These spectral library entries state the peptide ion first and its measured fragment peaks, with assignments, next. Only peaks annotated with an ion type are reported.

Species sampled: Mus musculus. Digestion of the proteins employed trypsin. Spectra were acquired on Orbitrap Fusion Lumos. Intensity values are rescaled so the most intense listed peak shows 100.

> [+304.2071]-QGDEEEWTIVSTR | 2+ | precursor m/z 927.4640
158.092;8 [y1-NH3] 159.091;23 [Imm-W] 175.119;45 [y1] 259.092;7 [int(EE)]
259.140;9 [y2-NH3] 276.167;9 [y2] 305.215;22 [tag ion] 346.172;10 [y3-NH3]
363.198;21 [y3] 405.279;13 [a1] 433.273;47 [b1] 462.268;21 [y4]
490.294;8 [b2] 575.352;16 [y5] 605.321;44 [b3] 676.398;13 [y6]
734.365;21 [b4] 844.471;7 [y7-H2O] 862.479;60 [y7] 863.405;28 [b5]
964.455;7 [a6] 991.520;37 [y8] 992.449;66 [b6] 1120.562;40 [y9]
1150.530;9 [a7] 1178.530;17 [b7] 1231.588;10 [y10-H2O] 1249.606;100 [y10]
1261.565;18 [b8-H2O] 1279.574;16 [b8] 1346.632;7 [y11-H2O] 1364.636;10 [y11]
1374.646;11 [b9-H2O] 1392.659;8 [b9] 1421.656;53 [y12]
Confidence: 0.99

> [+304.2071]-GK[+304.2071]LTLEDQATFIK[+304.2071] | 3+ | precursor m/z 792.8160
120.080;10 [Imm-F] 305.214;32 [tag ion] 433.273;19 [y5-H2O^2] 451.319;100 [y1]
454.315;11 [b3^2] 547.382;5 [y2-NH3] 561.380;9 [b5^2] 564.404;32 [y2]
711.472;22 [y3] 774.449;5 [b9-NH3^2] 812.519;23 [y4] 883.554;9 [y5]
994.590;9 [y6-NH3] 1008.668;9 [b4] 1011.616;11 [y6] 1126.644;7 [y7]
1250.796;15 [b6] 1365.823;54 [b7] 1465.885;11 [a8] 1493.878;33 [b8]
1564.915;21 [b9] 1647.957;20 [b10-H2O] 1665.966;15 [b10]
Confidence: 0.99

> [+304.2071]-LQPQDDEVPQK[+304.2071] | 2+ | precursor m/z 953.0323
226.118;5 [int(QP)] 305.214;21 [tag ion] 326.172;2 [int(EVP)] 341.146;3 [int(PQD)]
390.303;17 [a1] 418.298;52 [b1] 451.319;26 [y1] 456.172;5 [int(PQDD)]
518.362;11 [a2] 546.357;60 [b2] 579.378;4 [y2] 585.215;6 [int(PQDDE)]
676.431;100 [y3] 684.282;4 [int(PQDDEV)] 771.469;4 [b4] 775.499;8 [y4]
886.495;6 [b5] 904.536;3 [y5] 1001.521;6 [b6] 1019.570;2 [y6]
1102.573;3 [a7] 1113.538;2 [b7-NH3] 1130.563;16 [b7] 1134.594;2 [y7]
1229.631;8 [b8] 1359.704;4 [y9]
Confidence: 0.99

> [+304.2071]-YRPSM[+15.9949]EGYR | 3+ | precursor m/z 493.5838
112.087;16 [Imm-R-NH3] 136.075;47 [Imm-Y] 158.092;26 [y1-NH3] 175.119;60 [y1]
305.214;13 [tag ion] 321.156;9 [y2-NH3] 378.177;5 [y3-NH3] 395.203;48 [y3]
440.282;17 [a1] 468.277;32 [b1] 478.251;5 [b5^2] 506.235;10 [y8^2]
596.383;13 [a2] 607.351;32 [b2-NH3] 624.378;32 [b2] 694.314;25 [y6-CH4SO]
791.365;100 [y7-CH4SO] 855.363;10 [y7] 1020.542;12 [b6-CH4SO] 1077.562;30 [b7-CH4SO]
1141.559;9 [b7]
Confidence: 0.99

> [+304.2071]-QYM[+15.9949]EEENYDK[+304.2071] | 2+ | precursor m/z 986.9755
305.213;40 [tag ion] 405.276;20 [a1] 433.271;83 [b1] 451.318;100 [y1]
566.344;29 [y2] 568.339;48 [a2] 596.333;30 [b2] 679.370;20 [b3-CH4SO]
729.408;22 [y3] 743.374;6 [b3] 808.410;21 [b4-CH4SO] 843.449;30 [y4]
872.411;7 [b4] 937.454;19 [b5-CH4SO] 954.480;6 [y5-H2O] 972.490;25 [y5]
978.462;9 [precursor-NH3^2] 1001.450;14 [b5] 1066.495;28 [b6-CH4SO] 1083.518;7 [y6-H2O]
1101.533;14 [y6] 1130.490;6 [b6] 1180.538;14 [b7-CH4SO] 1212.568;11 [y7-H2O]
1230.576;15 [y7] 1313.613;13 [y8-CH4SO] 1343.604;11 [b8-CH4SO] 1407.591;6 [b8]
1458.629;34 [b9-CH4SO] 1476.667;25 [y9-CH4SO] 1522.622;10 [b9] 1540.665;6 [y9]
Confidence: 0.99

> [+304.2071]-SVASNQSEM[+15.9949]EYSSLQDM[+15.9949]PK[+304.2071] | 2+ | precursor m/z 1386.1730
305.214;19 [tag ion] 392.246;34 [b1] 451.319;18 [y1] 463.320;16 [a2]
491.315;34 [b2] 548.373;100 [y2] 562.352;27 [b3] 631.410;29 [y3-CH4SO]
649.383;13 [b4] 695.409;20 [y3] 746.436;17 [y4-CH4SO] 763.426;23 [b5]
810.439;10 [y4] 874.494;14 [y5-CH4SO] 891.485;25 [b6] 938.500;6 [y5]
978.517;9 [b7] 1074.616;7 [y7-CH4SO] 1107.562;15 [b8] 1161.642;10 [y8-CH4SO]
1225.637;8 [y8] 1319.636;12 [b10-CH4SO] 1377.651;7 [precursor-NH3^2] 1482.711;8 [b11-CH4SO]
Confidence: 0.99